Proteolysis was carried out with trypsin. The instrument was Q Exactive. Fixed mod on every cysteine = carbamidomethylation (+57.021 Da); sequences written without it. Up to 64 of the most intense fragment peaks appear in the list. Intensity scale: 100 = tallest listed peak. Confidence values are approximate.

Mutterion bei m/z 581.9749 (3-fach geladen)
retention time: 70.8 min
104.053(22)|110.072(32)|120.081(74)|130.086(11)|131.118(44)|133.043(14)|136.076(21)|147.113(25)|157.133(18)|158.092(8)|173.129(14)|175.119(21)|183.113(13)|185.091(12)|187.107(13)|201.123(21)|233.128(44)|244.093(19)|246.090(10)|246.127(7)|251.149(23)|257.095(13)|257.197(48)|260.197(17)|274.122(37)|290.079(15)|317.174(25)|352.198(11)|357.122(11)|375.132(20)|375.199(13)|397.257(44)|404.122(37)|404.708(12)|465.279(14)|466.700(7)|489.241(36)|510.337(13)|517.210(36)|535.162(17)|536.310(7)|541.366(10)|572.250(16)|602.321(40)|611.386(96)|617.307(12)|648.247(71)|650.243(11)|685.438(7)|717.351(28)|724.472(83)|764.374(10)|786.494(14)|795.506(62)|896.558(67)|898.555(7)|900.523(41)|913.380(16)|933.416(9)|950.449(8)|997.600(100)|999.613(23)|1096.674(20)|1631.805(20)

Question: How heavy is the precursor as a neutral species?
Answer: Neutral mass: 1742.903 Da; formula: (m/z − 1.00728) × 3.

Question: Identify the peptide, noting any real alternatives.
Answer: LCENMVTTAITLHLK - firm, 99%

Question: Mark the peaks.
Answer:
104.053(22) [M immonium]|110.072(32) [H immonium]|120.081(74) [n/a]|130.086(11) [y1-NH3]|131.118(44) [n/a]|133.043(14) [C(cam) immonium]|136.076(21) [n/a]|147.113(25) [y1]|157.133(18) [n/a]|158.092(8) [n/a]|173.129(14) [int. VT-CO]|175.119(21) [n/a]|183.113(13) [int. VT-H2O]|185.091(12) [n/a]|187.107(13) [n/a]|201.123(21) [int. VT]|233.128(44) [n/a]|244.093(19) [int. EN]|246.090(10) [int. NM]|246.127(7) [a2]|251.149(23) [int. LH]|257.095(13) [n/a]|257.197(48) [n/a]|260.197(17) [y2]|274.122(37) [b2]|290.079(15) [int. CE]|317.174(25) [n/a]|352.198(11) [int. TLH]|357.122(11) [int. ENM-H2O]|375.132(20) [int. ENM]|375.199(13) [n/a]|397.257(44) [y3]|404.122(37) [int. CEN]|404.708(12) [n/a]|465.279(14) [int. ITLH]|466.700(7) [n/a]|489.241(36) [n/a]|510.337(13) [y4]|517.210(36) [b4]|535.162(17) [int. CENM]|536.310(7) [n/a]|541.366(10) [n/a]|572.250(16) [n/a]|602.321(40) [n/a]|611.386(96) [y5]|617.307(12) [n/a]|648.247(71) [b5]|650.243(11) [n/a]|685.438(7) [n/a]|717.351(28) [n/a]|724.472(83) [y6]|764.374(10) [n/a]|786.494(14) [n/a]|795.506(62) [y7]|896.558(67) [y8]|898.555(7) [n/a]|900.523(41) [n/a]|913.380(16) [n/a]|933.416(9) [n/a]|950.449(8) [n/a]|997.600(100) [y9]|999.613(23) [n/a]|1096.674(20) [y10]|1631.805(20) [n/a]

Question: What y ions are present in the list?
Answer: y1, y2, y3, y4, y5, y6, y7, y8, y9 and y10.

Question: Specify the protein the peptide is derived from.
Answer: Male fertility factor kl5 (kl-5, Q5LJN5), residues 2720 to 2734.

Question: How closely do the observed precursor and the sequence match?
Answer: The calculated m/z equals 581.9759; accordingly, the error equals -1.7 ppm.